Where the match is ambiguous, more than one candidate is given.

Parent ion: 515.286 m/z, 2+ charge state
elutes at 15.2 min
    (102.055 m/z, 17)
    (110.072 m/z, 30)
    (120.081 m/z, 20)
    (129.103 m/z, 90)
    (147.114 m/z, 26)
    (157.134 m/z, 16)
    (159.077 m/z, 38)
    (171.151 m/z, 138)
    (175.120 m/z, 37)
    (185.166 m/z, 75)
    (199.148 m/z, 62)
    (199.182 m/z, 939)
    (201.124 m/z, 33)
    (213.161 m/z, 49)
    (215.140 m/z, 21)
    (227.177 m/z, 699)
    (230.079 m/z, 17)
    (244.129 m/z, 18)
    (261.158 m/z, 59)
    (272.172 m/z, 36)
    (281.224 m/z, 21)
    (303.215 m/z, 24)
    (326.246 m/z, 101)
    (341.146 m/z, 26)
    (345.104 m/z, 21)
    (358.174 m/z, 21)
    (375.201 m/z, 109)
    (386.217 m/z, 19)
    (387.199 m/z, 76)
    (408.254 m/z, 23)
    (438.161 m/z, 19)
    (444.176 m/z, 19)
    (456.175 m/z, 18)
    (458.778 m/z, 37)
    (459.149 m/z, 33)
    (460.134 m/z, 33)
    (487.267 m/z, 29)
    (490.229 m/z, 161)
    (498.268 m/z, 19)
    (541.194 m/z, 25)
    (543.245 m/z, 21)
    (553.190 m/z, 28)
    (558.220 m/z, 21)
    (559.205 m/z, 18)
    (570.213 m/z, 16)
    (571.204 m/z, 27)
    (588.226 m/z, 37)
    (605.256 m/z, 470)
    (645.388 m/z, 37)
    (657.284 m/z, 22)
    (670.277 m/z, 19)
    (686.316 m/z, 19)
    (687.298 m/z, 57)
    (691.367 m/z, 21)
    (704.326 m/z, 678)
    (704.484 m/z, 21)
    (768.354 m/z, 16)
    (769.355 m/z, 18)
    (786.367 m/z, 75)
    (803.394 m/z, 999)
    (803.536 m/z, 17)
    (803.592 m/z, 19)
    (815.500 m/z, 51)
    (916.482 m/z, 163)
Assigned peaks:
* 147.114 = y1+ +K
* 261.158 = y2+ +N
* 375.201 = y3+ +N
* 490.229 = y4+ +D
* 605.256 = y5+ +D
* 704.326 = y6+ +V
* 803.394 = y7+ +V
* 916.482 = y8+ +L
* 227.177 = b2+ +LL
* 326.246 = b3+ +V
* 129.103 = y1-H2O+
* 244.129 = y2-NH3+
* 358.174 = y3-NH3+
* 588.226 = y5-NH3+
* 686.316 = y6-H2O+
* 687.298 = y6-NH3+
* 786.367 = y7-NH3+
* 199.182 = a2+
* 185.166 = int LV-CO
* 213.161 = int LV
* 230.079 = int DN
* 345.104 = int DDN
* 444.176 = int VDDN
* 459.149 = int DDNN
Candidate peptides:
1. LLVVDDNNK (0.99)
PTMs: none; Formula: C44H76N12O16; Bonds covered: 8 of 8; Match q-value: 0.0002; Protein match: Inosine-5'-monophosphate dehydrogenase (guaB, A0A4P6HQZ5); Location: 181-189; Order taken from the database: none

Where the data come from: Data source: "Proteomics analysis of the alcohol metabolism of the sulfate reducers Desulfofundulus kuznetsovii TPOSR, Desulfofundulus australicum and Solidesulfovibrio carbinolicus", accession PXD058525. Recorded for this sample: material: cells; genotype: wild type; treatment: electron donor: ethanol; dose: 20 mM; medium: sulfate basal medium with cobalt and vitamin B12; time: mid-exponential phase. The peptides come from proteins digested with trypsin. Acquired on Orbitrap Exploris 480 with HCD.